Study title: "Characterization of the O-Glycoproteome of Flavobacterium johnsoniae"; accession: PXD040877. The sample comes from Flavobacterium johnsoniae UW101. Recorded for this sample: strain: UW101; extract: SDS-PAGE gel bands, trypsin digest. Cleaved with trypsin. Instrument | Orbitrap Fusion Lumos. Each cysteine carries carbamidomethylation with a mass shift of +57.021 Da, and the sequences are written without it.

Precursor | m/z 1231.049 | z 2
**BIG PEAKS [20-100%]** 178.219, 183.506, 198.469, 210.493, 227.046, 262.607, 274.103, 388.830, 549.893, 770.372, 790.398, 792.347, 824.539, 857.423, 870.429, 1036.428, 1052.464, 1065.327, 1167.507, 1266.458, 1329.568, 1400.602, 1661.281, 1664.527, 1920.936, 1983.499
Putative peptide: GDTIAVDFNQAYNPYCAYNHK 0.90
Elemental formula: C109H153N29O35S
Theoretical neutral mass: 2460.0805 Da
Explained intensity: 28%
Bond coverage: 5 of 20
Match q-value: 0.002
From protein: DUF1684 domain-containing protein (Fjoh_2774, A5FG78)
Neutral mass: 2460.083 Da
Residues the ladder does not order: G1-T3, I4-Q10, Y12-N13, P14-Y15, C16-K21
Peaks accounted for: {"274.103": "b3", "792.347": "y6", "1052.464": "y8", "1329.568": "y10", "1400.602": "y11"}